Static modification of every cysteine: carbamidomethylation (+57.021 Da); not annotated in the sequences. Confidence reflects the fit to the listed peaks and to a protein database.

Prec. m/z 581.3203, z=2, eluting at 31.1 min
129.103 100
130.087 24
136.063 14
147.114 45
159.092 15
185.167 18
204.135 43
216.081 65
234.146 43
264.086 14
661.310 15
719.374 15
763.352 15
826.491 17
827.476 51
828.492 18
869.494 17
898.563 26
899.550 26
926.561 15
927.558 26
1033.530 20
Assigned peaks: y1-H2O 129.103, b9 827.476, y1 147.114, y2 204.135, y1-NH3 130.087, y11 1033.530, y7 719.374
Peptide call: KSAGVVGEVMGK (probable)
PTMs: none
Molecular formula: C49H88N14O16S
Theoretical neutral mass: 1160.6223 Da
Residues the ladder does not order: S2-V5, V6-V9

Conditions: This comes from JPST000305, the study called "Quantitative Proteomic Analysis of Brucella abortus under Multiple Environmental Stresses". Species of origin: Brucella abortus. Experimental condition: strain: 104-M; material: cells. The protease here was trypsin. Recorded on Q Exactive.